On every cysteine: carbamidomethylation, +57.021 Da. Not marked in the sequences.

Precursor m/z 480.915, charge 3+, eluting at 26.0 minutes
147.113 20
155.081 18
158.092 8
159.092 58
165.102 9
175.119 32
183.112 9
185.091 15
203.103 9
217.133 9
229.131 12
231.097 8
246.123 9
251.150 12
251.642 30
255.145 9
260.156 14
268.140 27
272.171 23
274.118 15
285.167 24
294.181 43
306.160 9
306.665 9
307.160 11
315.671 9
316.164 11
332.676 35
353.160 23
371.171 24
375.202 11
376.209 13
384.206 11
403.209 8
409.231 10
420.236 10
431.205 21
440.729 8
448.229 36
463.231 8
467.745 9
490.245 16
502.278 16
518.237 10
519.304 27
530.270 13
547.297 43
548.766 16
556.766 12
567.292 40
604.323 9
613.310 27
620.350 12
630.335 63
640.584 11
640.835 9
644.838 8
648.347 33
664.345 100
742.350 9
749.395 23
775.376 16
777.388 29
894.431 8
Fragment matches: y1 +K at 147.113, y2 +F at 294.181, y4 +SW at 567.292, y5 +P at 664.345, y5^2+ at 332.676, y7 +TE at 894.431, b2 +QR at 285.167, b3 +Y at 448.229, b4 +V at 547.297, b5 +T at 648.347, b6 +E at 777.388, y3-17 at 463.231, y6-18 at 775.376, b2-17 at 268.140, b3-17 at 431.205, b4-17 at 530.270, b5-18 at 630.335, b5-18^2+ at 315.671, b5-17^2+ at 316.164, a3 at 420.236, a4 at 519.304, a5 at 620.350, a6 at 749.395, internal PS at 185.091, internal TE-28 at 203.103, internal TE at 231.097, internal SW-28 at 246.123, internal SW at 274.118, internal PSW-18 at 353.160, internal PSW at 371.171, internal PSWF at 518.237, W immonium at 159.092
Peptide call: QRYVTEPSWFK (prob. 99%)
PTMs: none
Elemental formula: C68H97N17O18
Bonds covered: 8 of 10
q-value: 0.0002
Neutral mass: 1439.723 Da
Stretches of unproven order: Q1-R2, S8-W9

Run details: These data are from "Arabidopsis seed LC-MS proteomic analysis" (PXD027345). Species: Arabidopsis thaliana. The enzyme used for digestion was trypsin. Mass spectrometer: Q Exactive HF. Fragmentation method: HCD.